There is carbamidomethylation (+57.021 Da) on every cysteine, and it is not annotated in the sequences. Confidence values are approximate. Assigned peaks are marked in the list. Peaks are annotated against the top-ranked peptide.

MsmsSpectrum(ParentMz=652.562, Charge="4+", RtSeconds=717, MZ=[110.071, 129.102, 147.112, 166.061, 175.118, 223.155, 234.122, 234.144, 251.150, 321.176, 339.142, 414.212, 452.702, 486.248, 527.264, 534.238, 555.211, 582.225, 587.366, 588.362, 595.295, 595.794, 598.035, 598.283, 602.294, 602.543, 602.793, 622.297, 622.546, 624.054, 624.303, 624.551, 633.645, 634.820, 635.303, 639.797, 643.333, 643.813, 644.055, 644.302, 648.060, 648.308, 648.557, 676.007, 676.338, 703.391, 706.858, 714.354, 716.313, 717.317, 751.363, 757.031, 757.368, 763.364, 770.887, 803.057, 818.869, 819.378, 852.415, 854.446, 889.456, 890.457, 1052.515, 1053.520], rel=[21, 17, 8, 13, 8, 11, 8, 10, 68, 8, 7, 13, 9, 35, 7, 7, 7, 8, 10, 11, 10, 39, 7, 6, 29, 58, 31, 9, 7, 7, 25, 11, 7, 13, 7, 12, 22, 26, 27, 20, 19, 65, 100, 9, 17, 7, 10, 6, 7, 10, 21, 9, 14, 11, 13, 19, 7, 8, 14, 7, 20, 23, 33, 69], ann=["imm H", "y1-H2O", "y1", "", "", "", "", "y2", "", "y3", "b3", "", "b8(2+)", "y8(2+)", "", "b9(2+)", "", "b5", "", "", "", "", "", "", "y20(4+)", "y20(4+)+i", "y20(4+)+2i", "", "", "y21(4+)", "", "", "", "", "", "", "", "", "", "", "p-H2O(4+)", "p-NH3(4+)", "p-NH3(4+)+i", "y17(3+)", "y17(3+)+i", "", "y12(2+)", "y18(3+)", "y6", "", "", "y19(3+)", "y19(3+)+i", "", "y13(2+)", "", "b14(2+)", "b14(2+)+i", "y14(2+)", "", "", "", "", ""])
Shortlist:
1. NSHQN[Deamidated]KGHYQNVVEVREEHSSK: 65%
2. NSHQ[Deamidated]NKGHYQNVVEVREEHSSK: 20%
3. N[Deamidated]SHQNKGHYQNVVEVREEHSSK: 5%
Neutral mass: 2606.219 Da

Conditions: The sample is from Homo sapiens. Sample details: material: sperm; extract: acid-extracted protamines, gel bands of protamine 1 and 2. Proteins were subjected to digestion with trypsin. The measurements were made on Orbitrap Fusion Lumos.